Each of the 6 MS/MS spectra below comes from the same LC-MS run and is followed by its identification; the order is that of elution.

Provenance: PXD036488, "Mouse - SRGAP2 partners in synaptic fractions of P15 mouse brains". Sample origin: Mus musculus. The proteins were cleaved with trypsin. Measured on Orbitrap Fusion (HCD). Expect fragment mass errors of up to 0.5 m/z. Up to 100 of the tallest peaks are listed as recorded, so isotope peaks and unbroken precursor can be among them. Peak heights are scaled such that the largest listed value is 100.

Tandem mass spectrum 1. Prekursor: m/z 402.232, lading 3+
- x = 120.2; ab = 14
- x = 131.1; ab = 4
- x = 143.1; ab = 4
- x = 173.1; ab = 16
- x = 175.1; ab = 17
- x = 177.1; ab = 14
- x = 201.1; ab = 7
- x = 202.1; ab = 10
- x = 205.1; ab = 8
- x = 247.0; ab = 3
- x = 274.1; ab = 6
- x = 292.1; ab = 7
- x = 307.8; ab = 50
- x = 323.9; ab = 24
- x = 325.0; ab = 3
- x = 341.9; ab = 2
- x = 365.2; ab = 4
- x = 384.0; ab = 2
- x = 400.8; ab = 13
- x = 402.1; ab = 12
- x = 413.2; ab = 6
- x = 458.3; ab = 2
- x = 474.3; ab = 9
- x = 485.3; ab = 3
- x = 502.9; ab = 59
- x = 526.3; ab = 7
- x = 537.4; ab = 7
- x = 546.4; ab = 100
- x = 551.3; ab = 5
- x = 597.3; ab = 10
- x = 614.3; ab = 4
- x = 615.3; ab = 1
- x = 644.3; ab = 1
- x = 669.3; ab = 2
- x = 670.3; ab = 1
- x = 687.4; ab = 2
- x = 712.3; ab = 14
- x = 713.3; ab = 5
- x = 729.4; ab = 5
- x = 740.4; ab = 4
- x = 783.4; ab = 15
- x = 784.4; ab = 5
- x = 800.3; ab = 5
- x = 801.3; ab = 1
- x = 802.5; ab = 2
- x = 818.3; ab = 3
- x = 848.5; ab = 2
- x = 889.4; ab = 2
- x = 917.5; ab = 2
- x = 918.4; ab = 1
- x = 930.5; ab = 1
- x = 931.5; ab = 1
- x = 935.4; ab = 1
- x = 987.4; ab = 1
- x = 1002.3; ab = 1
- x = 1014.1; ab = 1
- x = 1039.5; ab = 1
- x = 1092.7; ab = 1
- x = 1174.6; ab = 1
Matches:
#1 LSGFADALRVR (confidence 0.99)
Calculated mass: 1203.6724 Da
Protein match: A-kinase anchoring protein 17A (Akap17a, A0AAA9WW07)
Peak labels: imm(F) at 120.2; a2 at 173.1; y1 at 175.1; b2 at 201.1; y2 at 274.1; y5 2+ at 307.8; y6 2+ at 365.2; y3-NH3 at 413.2; y8 2+ at 474.3; y9 2+ at 502.9; y4-NH3 at 526.3; y10-H2O 2+ at 537.4; y10 2+ at 546.4; y5-NH3 at 597.3; y5 at 614.3; y5 M+1 at 615.3; y6-NH3 at 712.3; y6-NH3 M+1 at 713.3; y6 at 729.4; y7-NH3 at 783.4; y7-NH3 M+1 at 784.4; y7 at 800.3; y7 M+1 at 801.3

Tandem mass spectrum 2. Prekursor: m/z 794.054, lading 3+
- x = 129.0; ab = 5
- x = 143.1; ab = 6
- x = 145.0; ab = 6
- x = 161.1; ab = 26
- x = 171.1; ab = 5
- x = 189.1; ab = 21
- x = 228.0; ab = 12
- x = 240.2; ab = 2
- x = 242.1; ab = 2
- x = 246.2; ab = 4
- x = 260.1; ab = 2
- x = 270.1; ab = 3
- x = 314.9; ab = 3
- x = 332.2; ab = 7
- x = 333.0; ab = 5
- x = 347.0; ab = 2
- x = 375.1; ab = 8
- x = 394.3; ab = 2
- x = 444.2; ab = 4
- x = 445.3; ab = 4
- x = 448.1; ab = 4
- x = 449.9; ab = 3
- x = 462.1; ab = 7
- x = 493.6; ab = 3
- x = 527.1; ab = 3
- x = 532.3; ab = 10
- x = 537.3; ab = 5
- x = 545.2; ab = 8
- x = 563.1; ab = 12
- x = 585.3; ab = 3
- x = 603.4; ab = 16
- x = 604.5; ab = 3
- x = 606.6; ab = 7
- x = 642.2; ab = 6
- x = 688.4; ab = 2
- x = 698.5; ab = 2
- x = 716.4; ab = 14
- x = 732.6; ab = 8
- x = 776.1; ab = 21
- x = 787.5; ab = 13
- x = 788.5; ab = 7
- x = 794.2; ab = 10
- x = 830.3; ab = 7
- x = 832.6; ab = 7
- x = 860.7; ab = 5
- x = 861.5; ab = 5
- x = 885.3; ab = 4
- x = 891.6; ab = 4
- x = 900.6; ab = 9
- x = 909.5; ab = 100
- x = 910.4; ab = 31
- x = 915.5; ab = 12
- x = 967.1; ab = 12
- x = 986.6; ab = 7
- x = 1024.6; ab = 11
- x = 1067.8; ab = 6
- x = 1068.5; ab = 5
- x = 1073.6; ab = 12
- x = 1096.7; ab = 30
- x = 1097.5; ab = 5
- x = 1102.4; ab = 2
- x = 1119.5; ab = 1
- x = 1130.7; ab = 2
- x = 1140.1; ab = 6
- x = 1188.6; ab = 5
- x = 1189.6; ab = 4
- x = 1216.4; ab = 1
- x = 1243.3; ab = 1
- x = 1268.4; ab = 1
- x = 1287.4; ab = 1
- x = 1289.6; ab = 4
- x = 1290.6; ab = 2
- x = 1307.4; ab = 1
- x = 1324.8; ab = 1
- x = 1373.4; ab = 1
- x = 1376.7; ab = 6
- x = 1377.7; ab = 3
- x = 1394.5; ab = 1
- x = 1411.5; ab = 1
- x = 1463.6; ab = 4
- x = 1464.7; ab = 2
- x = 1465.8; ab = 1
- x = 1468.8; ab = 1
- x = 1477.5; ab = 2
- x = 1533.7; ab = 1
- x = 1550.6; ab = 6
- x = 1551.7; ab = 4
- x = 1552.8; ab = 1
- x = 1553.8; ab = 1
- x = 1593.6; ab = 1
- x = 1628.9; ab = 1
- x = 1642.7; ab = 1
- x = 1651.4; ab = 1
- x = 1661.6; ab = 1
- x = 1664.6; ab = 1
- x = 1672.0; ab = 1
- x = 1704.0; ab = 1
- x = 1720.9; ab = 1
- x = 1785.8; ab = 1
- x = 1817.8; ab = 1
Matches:
#1 TSGSDDPGLSSSTDSAQALASLGKK (confidence 0.99)
Calculated mass: 2379.1401 Da
Protein match: EH domain-binding protein 1 (Ehbp1, Q69ZW3)
Peak labels: y1-H2O at 129.0; a2 at 161.1; b2-H2O at 171.1; b2 at 189.1; b3-H2O at 228.0; b3 at 246.2; y3 at 332.2; y8 2+ at 394.3; b5 at 448.1; y5 at 532.3; b6-H2O at 545.2; b6 at 563.1; y6-H2O at 585.3; y6 at 603.4; y6 M+1 at 604.5; b7-H2O at 642.2; y7 at 716.4; y15 2+ at 732.6; y16 2+ at 776.1; y8 at 787.5; y8 M+1 at 788.5; b9 at 830.3; y17 2+ at 832.6; y19-H2O 2+ at 900.6; y19 2+ at 909.5; y9 at 915.5; y20 2+ at 967.1; y10 at 986.6; y21 2+ at 1024.6; y22 2+ at 1068.5; y11 at 1073.6; y23 2+ at 1096.7; y24 2+ at 1140.1; y12 at 1188.6; y12 M+1 at 1189.6; y13 at 1289.6; y13 M+1 at 1290.6; y14 at 1376.7; y14 M+1 at 1377.7; b15 at 1394.5; y15 at 1463.6; y15 M+1 at 1464.7; b17 at 1593.6; y18 at 1720.9

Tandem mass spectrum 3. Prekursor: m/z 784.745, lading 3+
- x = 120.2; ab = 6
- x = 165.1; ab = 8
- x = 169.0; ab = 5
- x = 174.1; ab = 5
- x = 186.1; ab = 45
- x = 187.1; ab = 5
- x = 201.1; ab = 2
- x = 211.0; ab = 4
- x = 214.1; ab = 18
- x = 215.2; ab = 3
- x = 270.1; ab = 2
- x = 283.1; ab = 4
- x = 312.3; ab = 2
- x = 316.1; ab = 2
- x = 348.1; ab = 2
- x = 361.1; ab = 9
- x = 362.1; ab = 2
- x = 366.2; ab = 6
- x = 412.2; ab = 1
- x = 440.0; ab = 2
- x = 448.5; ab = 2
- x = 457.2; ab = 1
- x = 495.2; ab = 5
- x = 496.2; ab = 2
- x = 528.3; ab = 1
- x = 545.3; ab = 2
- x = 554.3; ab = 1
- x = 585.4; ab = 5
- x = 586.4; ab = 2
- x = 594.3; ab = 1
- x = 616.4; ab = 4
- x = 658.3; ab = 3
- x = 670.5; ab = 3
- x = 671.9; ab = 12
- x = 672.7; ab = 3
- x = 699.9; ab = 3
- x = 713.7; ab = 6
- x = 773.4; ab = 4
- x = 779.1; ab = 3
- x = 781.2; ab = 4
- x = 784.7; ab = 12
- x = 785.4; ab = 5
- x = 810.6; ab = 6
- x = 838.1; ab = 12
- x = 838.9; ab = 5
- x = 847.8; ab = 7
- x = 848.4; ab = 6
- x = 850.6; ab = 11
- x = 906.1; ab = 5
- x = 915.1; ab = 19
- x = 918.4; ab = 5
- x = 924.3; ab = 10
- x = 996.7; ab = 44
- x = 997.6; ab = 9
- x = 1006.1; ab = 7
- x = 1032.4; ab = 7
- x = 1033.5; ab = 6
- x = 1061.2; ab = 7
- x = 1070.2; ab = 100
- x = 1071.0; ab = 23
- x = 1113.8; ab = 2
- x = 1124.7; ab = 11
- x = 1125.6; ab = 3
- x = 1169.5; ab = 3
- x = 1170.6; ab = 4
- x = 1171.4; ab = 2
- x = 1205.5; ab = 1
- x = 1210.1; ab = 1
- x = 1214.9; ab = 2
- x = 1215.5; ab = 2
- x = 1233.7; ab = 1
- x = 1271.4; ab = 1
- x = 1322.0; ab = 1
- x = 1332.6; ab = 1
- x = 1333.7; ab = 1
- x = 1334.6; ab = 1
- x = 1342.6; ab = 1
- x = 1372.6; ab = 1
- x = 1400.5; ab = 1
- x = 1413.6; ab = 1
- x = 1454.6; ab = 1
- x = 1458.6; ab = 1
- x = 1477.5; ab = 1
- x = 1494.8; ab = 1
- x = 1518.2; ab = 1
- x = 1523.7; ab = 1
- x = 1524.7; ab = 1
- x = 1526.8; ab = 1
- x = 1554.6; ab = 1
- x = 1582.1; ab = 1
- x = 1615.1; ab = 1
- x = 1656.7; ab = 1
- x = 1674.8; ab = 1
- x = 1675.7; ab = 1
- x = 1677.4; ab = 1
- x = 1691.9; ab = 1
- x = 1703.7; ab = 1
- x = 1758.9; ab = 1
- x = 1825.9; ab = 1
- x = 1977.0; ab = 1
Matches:
#1 NVFYELEDVRDIQDRSIIK (confidence 0.90)
Calculated mass: 2351.2121 Da
Protein match: SRC kinase signaling inhibitor 1 (Srcin1, Q9QWI6)
Peak labels: imm(F) at 120.2; a2 at 186.1; b2 at 214.1; b3 at 361.1; b3 M+1 at 362.1; y6 2+ at 366.2; y5 at 616.4; y11 2+ at 671.9; parent-H2O 3+ at 779.1; y14 2+ at 850.6; y15-H2O 2+ at 906.1; y15 2+ at 915.1; y16 2+ at 996.7; y17-H2O 2+ at 1061.2; y17 2+ at 1070.2

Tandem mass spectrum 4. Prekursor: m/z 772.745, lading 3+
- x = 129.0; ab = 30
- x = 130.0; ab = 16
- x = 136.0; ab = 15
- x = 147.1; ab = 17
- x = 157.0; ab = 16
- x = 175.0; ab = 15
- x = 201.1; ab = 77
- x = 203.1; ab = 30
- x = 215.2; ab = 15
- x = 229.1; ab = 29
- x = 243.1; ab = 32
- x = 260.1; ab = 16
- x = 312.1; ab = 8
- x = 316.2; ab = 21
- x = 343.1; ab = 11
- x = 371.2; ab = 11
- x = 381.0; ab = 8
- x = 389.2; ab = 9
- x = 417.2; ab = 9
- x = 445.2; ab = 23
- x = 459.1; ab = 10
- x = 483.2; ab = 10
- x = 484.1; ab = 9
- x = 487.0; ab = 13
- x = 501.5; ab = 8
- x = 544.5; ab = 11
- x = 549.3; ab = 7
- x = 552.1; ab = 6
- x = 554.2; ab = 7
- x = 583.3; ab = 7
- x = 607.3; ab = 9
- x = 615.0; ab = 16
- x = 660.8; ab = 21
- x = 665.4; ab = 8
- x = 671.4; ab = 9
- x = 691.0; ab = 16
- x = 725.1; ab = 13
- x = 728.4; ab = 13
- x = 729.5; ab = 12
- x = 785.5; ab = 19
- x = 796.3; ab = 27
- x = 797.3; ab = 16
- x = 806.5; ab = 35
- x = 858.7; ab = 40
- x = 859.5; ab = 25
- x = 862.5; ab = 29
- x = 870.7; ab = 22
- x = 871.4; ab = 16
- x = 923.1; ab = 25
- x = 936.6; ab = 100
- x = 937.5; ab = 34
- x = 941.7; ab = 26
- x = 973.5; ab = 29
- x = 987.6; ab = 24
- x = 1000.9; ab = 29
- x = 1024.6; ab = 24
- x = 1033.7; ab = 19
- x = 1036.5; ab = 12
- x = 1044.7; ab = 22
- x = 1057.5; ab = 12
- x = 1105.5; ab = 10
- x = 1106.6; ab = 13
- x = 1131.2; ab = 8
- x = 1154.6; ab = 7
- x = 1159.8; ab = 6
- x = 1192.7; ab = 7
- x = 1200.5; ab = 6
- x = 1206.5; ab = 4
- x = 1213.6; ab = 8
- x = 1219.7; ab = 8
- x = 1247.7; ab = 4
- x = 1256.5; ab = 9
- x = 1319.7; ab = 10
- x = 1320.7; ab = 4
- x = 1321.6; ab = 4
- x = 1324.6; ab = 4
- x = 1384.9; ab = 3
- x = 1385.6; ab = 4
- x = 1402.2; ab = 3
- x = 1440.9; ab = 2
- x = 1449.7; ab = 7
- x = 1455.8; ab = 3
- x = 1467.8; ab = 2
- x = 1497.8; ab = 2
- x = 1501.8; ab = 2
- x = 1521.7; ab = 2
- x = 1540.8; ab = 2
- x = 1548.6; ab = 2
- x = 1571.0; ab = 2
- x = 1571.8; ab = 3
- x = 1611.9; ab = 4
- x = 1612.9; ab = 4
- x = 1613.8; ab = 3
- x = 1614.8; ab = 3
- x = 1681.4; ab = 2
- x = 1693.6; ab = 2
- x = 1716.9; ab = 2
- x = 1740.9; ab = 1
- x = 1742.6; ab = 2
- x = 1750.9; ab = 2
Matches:
#1 DLNTGVFNNQENEILKQIVK (confidence 0.99)
Calculated mass: 2315.2121 Da
Protein match: Potassium/sodium hyperpolarization-activated cyclic nucleotide-gated channel 1 (Hcn1, O88704)
Peak labels: y1-H2O at 129.0; y1 at 147.1; a2 at 201.1; b2 at 229.1; b3 at 343.1; b5-H2O at 483.2; b5 at 501.5; b6-NH3 at 583.3; y10 2+ at 607.3; y11 2+ at 671.4; y6 or y12 2+ at 728.4; y13 2+ at 785.5; y14 2+ at 858.7; y16 2+ at 936.6; y17 2+ at 987.6; y18 2+ at 1044.7; y10 at 1213.6; y12 at 1455.8; b14-NH3 at 1571.8; y14 at 1716.9

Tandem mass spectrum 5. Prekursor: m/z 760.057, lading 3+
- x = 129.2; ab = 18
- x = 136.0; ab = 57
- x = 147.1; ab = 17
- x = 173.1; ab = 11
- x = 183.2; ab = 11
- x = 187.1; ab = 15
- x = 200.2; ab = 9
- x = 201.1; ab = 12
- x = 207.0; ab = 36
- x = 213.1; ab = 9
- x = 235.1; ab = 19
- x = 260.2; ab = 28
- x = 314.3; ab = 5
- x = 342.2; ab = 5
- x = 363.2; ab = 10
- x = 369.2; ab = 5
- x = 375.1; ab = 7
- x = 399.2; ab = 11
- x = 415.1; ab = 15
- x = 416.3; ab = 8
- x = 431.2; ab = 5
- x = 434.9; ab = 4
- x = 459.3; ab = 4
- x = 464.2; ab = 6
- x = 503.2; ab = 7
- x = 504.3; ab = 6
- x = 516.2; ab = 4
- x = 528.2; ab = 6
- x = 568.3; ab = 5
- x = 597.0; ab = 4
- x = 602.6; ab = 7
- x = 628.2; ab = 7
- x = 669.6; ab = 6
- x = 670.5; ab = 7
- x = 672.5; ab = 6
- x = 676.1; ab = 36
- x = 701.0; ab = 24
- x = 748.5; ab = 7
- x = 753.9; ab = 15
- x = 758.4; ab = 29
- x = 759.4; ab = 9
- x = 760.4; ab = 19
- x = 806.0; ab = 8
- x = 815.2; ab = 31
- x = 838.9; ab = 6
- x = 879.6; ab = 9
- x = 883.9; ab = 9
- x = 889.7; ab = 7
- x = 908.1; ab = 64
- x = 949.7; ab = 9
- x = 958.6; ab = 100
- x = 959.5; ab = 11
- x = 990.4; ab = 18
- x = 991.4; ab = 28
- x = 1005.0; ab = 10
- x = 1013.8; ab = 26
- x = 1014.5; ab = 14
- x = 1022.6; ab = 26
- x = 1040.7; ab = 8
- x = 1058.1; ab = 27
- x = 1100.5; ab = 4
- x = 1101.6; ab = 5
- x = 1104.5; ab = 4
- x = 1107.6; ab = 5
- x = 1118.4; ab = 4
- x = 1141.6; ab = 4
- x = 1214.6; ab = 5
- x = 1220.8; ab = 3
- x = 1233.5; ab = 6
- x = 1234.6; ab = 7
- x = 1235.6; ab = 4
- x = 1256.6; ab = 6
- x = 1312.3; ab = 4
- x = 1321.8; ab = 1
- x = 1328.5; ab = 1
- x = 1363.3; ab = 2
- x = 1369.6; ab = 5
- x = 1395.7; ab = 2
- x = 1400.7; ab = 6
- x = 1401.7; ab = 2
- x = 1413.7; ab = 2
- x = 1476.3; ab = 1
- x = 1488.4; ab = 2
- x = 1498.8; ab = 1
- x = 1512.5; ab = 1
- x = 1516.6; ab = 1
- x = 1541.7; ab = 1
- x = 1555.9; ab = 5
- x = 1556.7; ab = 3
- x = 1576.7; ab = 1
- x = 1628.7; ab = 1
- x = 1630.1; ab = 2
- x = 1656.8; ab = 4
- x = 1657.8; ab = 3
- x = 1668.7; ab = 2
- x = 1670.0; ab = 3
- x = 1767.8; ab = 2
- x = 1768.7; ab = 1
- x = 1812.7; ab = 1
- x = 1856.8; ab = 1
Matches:
#1 YAQTGEIDGELLRSLEQDLK (confidence 0.99)
Calculated mass: 2277.1489 Da
Protein match: Microtubule cross-linking factor 3 (Mtcl3, Q6NZL0)
Peak labels: y1-H2O at 129.2; imm(Y) at 136.0; y1 at 147.1; a2 at 207.0; b2 at 235.1; y2 at 260.2; b3 at 363.2; y3 at 375.1; b4 at 464.2; y11 2+ at 672.5; y18-H2O 3+ at 676.1; y12 2+ at 701.0; y14-H2O 2+ at 806.0; y14 2+ at 815.2; y15 2+ or b16-H2O 2+ at 879.6; y16 2+ at 908.1; y17-H2O 2+ at 949.7; y17 2+ at 958.6; y18-H2O 2+ at 1013.8; y18 2+ at 1022.6; y9 at 1101.6; y10 at 1214.6; y12 at 1400.7; y12 M+1 at 1401.7

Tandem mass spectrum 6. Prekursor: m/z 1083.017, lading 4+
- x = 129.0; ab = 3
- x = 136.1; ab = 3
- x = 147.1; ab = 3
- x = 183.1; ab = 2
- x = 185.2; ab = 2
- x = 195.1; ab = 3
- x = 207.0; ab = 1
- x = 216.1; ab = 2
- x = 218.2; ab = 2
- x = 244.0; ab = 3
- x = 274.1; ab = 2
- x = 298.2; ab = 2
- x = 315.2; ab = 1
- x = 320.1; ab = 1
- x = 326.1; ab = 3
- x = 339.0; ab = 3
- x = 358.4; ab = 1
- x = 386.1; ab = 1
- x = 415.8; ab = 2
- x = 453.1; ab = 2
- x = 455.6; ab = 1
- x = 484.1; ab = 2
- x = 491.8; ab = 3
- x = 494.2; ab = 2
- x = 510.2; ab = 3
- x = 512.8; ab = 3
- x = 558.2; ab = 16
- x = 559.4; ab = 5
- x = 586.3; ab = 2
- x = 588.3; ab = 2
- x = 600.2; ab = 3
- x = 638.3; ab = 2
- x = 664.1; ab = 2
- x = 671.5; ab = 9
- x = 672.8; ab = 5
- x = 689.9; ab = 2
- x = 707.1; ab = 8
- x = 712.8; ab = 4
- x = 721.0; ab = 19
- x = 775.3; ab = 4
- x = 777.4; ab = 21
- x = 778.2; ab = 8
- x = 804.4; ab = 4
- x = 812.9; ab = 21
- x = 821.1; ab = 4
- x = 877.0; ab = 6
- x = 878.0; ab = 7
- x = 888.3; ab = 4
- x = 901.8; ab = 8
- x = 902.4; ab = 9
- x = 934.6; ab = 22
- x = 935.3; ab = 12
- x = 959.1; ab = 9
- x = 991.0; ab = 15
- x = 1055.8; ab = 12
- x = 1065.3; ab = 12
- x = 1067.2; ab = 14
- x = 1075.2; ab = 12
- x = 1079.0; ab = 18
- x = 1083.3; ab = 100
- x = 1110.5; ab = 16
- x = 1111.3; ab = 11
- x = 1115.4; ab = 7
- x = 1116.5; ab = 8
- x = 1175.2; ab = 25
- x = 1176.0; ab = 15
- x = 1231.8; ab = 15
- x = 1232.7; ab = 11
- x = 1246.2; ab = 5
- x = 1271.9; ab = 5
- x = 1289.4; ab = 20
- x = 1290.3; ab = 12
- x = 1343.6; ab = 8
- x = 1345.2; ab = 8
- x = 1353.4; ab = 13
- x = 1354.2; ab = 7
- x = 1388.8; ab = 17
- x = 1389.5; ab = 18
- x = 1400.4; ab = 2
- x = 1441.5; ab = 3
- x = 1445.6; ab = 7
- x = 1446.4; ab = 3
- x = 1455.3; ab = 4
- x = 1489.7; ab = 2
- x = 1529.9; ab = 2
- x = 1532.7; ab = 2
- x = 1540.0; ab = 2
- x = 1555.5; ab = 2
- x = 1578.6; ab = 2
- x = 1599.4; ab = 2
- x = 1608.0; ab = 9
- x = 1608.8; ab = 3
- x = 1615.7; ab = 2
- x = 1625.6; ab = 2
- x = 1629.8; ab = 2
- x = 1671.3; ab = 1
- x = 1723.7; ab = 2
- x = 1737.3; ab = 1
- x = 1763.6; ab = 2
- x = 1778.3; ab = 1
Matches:
#1 SFNNHRPM[+15.9949]DPEVIAQDIEATMNSALNELQELERQSSAK (confidence 0.90)
Calculated mass: 4328.0438 Da
Protein match: SLIT-ROBO Rho GTPase-activating protein 2 (Srgap2, Q91Z67)
Peak labels: y1-H2O at 129.0; y1 at 147.1; a2 at 207.0; y2 at 218.2; y6 2+ at 339.0; b9 2+ at 558.2; y10 2+ at 588.3; b5 at 600.2; b11 2+ at 671.5; b12 2+ at 721.0; b13 2+ at 777.4; b14 2+ at 812.9; b15 2+ at 877.0; y16 2+ or y24 3+ at 902.4; b16 2+ at 934.6; y17 2+ at 959.1; b17 2+ at 991.0; b18 2+ at 1055.8; y19 2+ at 1075.2; y20 2+ at 1110.5; b9 at 1115.4; y21 2+ at 1175.2; y22 2+ at 1231.8; y23 2+ at 1289.4; b24 2+ at 1343.6; y24 2+ at 1353.4; y25 2+ at 1388.8; y26 2+ at 1445.6; y29 2+ at 1608.0; y32-H2O 2+ at 1778.3